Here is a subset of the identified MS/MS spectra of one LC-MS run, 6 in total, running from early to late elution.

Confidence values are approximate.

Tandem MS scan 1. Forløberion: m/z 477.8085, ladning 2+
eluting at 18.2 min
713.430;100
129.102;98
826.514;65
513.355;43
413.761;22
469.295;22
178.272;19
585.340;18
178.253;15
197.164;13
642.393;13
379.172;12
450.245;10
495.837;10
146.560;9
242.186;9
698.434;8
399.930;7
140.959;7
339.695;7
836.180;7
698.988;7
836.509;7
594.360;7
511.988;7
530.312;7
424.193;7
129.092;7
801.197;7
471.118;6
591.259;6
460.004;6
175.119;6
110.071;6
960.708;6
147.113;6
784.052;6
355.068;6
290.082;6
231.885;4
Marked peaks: 147.113 (y1) | 513.355 (y4) | 642.393 (y5) | 713.430 (y6) | 826.514 (y7) | 413.761 (y7++) | 242.186 (b2) | 129.102 (y1-H2O) | 469.295 (parent-NH3++)
Sequences that fit:
1. KLAEPLRK (99%)
Measured neutral mass: 953.602 Da

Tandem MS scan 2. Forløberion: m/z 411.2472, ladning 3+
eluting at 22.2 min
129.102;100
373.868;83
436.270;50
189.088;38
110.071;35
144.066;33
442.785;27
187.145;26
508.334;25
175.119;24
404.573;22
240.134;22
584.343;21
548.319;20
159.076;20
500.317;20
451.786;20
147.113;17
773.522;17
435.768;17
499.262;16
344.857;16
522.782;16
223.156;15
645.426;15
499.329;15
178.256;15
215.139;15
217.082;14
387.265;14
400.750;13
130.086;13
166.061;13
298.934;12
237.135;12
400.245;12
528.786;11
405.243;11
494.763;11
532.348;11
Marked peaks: 147.113 (y1) | 532.348 (y4) | 645.426 (y5) | 773.522 (y6) | 387.265 (y6++) | 451.786 (y7++) | 508.334 (y8++) | 217.082 (b2) | 129.102 (y1-H2O) | 130.086 (y1-NH3) | 442.785 (y7-H2O++) | 499.329 (y8-H2O++) | 189.088 (a2) | 405.243 (parent-H2O+++)
Sequences that fit:
1. DTIEKLKEKK (98%)
Measured neutral mass: 1230.720 Da

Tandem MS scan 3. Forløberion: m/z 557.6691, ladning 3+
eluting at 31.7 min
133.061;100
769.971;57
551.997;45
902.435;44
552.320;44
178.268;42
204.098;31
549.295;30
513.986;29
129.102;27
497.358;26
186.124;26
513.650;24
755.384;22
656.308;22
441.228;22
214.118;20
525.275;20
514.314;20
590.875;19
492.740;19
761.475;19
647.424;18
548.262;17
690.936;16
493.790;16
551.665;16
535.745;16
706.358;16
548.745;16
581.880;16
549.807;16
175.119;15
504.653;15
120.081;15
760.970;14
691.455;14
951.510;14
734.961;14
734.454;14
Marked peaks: 133.061 (y1) | 204.098 (y2) | 497.358 (b4) | 590.875 (b11++) | 647.424 (b12++) | 690.936 (b13++) | 734.454 (b14++) | 769.971 (b15++) | 120.081 (b2-NH3++) | 581.880 (b11-H2O++) | 760.970 (b15-H2O++) | 551.665 (parent-H2O+++) | 551.997 (parent-NH3+++) | 734.961 (b14++ iso1) | 761.475 (b15-H2O++ iso1)
Sequences that fit:
1. RVKLPSGSKKVISSAN (90%)
Measured neutral mass: 1669.985 Da

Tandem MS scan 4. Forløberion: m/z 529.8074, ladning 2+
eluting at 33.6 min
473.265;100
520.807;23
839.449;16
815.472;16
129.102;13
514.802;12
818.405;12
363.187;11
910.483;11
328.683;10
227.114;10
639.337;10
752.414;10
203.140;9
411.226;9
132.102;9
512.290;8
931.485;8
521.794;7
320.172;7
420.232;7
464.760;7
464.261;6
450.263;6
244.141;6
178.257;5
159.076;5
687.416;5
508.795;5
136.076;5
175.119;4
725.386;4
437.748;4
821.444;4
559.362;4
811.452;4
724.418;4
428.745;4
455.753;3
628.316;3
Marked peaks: 132.102 (y1) | 203.140 (y2) | 559.362 (y5) | 687.416 (y6) | 815.472 (y7) | 244.141 (b2) | 328.683 (b5++) | 428.745 (b7++) | 464.261 (b8++) | 227.114 (b2-NH3) | 639.337 (b5-NH3) | 320.172 (b5-NH3++) | 752.414 (b6-NH3) | 839.449 (b7-NH3) | 420.232 (b7-NH3++) | 910.483 (b8-NH3) | 455.753 (b8-NH3++) | 520.807 (parent-H2O++) | 159.076 (SA internal) | 464.760 (b8++ iso1)
Sequences that fit:
1. SRQQRLSAL (99%)
Measured neutral mass: 1057.600 Da

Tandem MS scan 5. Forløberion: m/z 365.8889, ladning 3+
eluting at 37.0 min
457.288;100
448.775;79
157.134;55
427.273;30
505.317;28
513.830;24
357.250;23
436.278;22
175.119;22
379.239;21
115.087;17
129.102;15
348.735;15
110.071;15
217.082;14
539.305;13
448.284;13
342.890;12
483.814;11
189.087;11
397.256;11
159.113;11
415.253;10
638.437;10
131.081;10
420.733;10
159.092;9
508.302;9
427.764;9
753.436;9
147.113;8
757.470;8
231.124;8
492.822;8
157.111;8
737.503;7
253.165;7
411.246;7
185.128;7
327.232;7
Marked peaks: 147.113 (y1) | 397.256 (y3) | 638.437 (y5) | 737.503 (y6) | 129.102 (y1-H2O) | 115.087 (a2) | 110.071 (imm. H)
Sequences that fit:
1. AASEVLKHLK (90%)
Measured neutral mass: 1094.645 Da

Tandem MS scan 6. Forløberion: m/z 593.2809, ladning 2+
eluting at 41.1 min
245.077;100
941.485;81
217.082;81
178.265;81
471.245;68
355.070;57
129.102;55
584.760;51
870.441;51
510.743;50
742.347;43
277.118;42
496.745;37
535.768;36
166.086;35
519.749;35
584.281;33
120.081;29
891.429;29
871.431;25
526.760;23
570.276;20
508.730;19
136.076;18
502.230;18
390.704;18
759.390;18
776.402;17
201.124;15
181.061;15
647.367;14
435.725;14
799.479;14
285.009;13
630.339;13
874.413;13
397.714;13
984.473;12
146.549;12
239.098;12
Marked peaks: 166.086 (y1) | 742.347 (y5) | 870.441 (y6) | 435.725 (y6++) | 941.485 (y7) | 471.245 (y7++) | 535.768 (y8++) | 245.077 (b2) | 891.429 (b7) | 510.743 (b8++) | 277.118 (y2-H2O) | 526.760 (y8-H2O++) | 874.413 (b7-NH3) | 502.230 (b8-NH3++) | 217.082 (a2) | 584.281 (parent-H2O++) | 584.760 (parent-NH3++) | 120.081 (imm. F) | 136.076 (imm. Y)
Sequences that fit:
1. DEAKRYQEF (99%)
Measured neutral mass: 1184.547 Da

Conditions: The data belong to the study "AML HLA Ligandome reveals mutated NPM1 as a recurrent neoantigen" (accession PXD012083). Derived from Homo sapiens. The study profiles HLA class I and class II (HLA-DR) ligandomes of primary acute myeloid leukemia tumor samples and two AML cell lines to look for endogenous neoantigens from recurrent shared mutations such as NPM1. Thirteen patient PBMC samples were each measured three times with complementary acquisition methods on an Orbitrap Elite, and the cell lines were measured on a Fusion Lumos. Digestion: none; peptides measured without protease treatment. Fragmented by HCD.